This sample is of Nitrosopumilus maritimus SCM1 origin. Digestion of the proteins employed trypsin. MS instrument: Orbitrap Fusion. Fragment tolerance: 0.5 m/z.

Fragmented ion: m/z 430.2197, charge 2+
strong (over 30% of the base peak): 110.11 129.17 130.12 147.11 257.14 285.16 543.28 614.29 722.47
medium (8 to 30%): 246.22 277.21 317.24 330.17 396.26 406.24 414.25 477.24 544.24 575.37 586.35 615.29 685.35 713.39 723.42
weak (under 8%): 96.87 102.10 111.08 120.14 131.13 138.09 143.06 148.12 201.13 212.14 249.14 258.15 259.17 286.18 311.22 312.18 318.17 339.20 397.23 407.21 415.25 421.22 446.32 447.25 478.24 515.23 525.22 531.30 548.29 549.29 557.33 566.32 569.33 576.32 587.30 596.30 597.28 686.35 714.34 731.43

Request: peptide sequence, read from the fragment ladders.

At charge 2+, a precursor m/z of 430.2197 gives a neutral mass of 858.425 Da.

Reading from the C-terminal end, the y series starts at water plus a proton (19.018):
y1 147.11: +128.09 = K/Q
y2 246.22: +99.11 = V
y3 317.24: +71.02 = A
y4 446.32: +129.08 = E
y5 575.37: +129.05 = E
y6 722.47: +147.10 = F
What is left from the last y ion to MH+: 136.96 = H

The b ladder begins at 1.007 (a proton) and is read from the N-terminus:
b2 285.16: +284.15 = a gap consistent with F + H, or H + M(+15.99), or K/Q + R
b3 414.25: +129.09 = E
b4 543.28: +129.03 = E
b5 614.29: +71.01 = A
b6 713.39: +99.10 = V
Subtract the last b ion from the whole peptide (MH+, less water): 128.03 = K/Q

The peptide in the match is HFEEAVK, at 858.424 Da by calculation. The steps do not tell K from Q, so the letters chosen there are not shown by the ladders.

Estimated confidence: confident, 99%
Assigned peaks: 120.14 [immonium F]; 129.17 [y1-H2O+]; 130.12 [y1-NH3+]; 147.11 [y1+]; 246.22 [y2+]; 257.14 [a2+]; 285.16 [b2+]; 317.24 [y3+]; 396.26 [b3-H2O+]; 414.25 [b3+]; 415.25 [b3+ isotope]; 446.32 [y4+]; 515.23 [a4+]; 525.22 [b4-H2O+]; 543.28 [b4+]; 544.24 [b4+ isotope]; 557.33 [y5-H2O+]; 575.37 [y5+]; 576.32 [y5+ isotope]; 586.35 [a5+]; 596.30 [b5-H2O+]; 597.28 [b5-H2O+ isotope]; 614.29 [b5+]; 615.29 [b5+ isotope]; 685.35 [a6+]; 713.39 [b6+]; 714.34 [b6+ isotope]; 722.47 [y6+]; 723.42 [y6+ isotope]